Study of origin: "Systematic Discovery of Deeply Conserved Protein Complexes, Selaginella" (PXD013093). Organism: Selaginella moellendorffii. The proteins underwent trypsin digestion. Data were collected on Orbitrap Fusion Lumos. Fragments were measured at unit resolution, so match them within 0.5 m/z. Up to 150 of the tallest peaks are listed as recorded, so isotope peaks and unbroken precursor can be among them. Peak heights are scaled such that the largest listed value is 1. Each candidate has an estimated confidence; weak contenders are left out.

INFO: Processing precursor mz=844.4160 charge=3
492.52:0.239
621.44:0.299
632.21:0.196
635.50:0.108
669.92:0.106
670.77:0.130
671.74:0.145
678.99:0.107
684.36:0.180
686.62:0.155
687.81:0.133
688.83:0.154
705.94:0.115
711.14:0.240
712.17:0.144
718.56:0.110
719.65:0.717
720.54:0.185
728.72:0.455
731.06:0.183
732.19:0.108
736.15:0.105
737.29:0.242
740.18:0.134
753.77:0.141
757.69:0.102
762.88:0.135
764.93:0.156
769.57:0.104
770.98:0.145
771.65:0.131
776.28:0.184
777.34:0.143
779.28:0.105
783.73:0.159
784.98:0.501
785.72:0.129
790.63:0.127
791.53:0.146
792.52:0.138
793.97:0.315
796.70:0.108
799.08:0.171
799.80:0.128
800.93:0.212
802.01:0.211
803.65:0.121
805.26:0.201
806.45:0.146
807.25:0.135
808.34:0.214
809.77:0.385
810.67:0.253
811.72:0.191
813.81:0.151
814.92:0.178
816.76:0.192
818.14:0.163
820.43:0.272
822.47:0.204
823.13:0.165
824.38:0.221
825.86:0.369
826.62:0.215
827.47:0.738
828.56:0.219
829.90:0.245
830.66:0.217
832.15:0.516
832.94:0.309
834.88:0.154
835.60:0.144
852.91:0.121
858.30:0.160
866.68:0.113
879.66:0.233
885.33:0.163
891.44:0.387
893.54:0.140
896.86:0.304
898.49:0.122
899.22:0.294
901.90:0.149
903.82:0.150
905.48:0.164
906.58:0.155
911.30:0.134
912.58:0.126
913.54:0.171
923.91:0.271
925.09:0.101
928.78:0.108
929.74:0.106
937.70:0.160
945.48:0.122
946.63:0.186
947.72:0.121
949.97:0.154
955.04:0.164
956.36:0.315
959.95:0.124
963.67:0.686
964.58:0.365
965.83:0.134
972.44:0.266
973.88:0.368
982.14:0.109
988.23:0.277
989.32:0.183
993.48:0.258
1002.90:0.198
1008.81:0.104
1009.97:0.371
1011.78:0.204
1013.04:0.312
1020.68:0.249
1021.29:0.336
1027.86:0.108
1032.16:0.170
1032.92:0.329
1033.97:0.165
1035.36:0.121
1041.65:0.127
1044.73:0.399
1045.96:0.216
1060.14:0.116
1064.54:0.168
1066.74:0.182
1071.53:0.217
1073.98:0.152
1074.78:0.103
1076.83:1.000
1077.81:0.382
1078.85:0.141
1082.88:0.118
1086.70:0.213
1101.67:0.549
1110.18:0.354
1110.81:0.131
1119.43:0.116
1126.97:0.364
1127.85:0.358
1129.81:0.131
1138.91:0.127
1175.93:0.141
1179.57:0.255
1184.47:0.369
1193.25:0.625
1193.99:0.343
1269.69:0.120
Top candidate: VKEDNPDDGGIESVLDQVETLMK
Estimated confidence: 90%
Mods: none
Formula: C106H175N27O42S
Mass error: +6.0 ppm
Matched intensity: 14%
Measured neutral mass: 2530.226 Da
Residues the ladder does not order: V1-N5, P6-D8, G9-E12, D16-V18, T20-M22
Ions assigned: 621.44 y5, 963.67 y8, 809.77 y15++, 973.88 y18++, 635.50 b12++, 678.99 b13++, 728.72 b14++, 784.98 b15++, 956.36 b18++, 1020.68 b19++, 1193.25 b22++, 964.58 y8 isotope